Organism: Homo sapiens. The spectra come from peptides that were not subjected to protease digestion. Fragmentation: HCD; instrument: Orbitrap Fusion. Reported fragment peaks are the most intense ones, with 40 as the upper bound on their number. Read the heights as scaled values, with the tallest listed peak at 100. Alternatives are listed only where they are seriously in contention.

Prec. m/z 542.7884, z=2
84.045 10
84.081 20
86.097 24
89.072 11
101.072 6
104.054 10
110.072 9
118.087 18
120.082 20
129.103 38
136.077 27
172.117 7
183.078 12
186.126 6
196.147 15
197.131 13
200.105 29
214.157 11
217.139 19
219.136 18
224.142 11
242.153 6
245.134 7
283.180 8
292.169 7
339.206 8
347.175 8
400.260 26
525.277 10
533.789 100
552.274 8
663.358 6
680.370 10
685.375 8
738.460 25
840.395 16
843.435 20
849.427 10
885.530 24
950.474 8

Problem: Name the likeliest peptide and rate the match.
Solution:
* QLYKFGETV [0.99]

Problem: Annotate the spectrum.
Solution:
118.087,y1 +V
219.136,y2 +T
552.274,y5 +FGE
680.370,y6 +K
843.435,y7 +Y
242.153,b2 +QL
224.142,b2-H2O
663.358,b5-NH3
849.427,b7-NH3
950.474,b8-NH3
101.072,a1
214.157,a2
533.789,parent-H2O²⁺
292.169,internal YK
84.045,Imm-E-H2O
84.081,Imm-K-NH3
86.097,Imm-L/I
120.082,Imm-F
136.077,Imm-Y

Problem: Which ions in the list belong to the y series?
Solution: y1, y2, y5, y6 and y7.

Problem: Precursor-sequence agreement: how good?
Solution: m/z (calc) = 542.7873; error = +2.0 ppm.

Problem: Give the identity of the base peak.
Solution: m/z 533.789 is identified as parent-H2O²⁺, representing the whole peptide after loss of water.